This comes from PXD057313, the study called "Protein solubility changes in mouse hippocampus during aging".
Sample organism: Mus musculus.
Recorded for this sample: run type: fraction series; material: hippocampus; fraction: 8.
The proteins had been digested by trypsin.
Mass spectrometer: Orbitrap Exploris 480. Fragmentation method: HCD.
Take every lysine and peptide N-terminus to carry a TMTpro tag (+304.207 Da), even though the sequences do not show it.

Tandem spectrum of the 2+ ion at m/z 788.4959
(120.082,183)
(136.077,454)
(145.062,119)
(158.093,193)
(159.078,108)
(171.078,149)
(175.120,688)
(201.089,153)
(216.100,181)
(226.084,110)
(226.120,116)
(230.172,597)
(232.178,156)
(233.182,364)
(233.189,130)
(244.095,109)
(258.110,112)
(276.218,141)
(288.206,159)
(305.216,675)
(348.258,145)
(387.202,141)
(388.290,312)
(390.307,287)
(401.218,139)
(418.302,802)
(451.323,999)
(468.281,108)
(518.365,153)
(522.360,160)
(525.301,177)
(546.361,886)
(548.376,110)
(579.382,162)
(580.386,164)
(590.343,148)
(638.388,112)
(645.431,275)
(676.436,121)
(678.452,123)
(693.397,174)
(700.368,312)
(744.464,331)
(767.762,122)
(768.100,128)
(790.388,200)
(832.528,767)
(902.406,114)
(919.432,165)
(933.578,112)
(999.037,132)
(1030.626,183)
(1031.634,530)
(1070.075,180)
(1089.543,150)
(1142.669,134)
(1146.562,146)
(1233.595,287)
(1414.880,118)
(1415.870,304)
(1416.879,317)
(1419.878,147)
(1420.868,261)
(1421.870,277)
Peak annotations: 451.323 = y1 | 579.382 = y2 | 678.452 = y3 | 832.528 = y5 | 933.578 = y6 | 1030.626 = y7 | 418.302 = b1 | 546.361 = b2 | 744.464 = b4 | 390.307 = a1 | 518.365 = a2 | 305.216 = tag ion
Possible identities:
  LQPTPGVQK (99%)
Precursor mass error: +8.3 ppm | Backbone bonds with an ion: 7 of 8 | Precursor neutral mass: 1574.977 Da | Order not shown by the fragments: P5-G6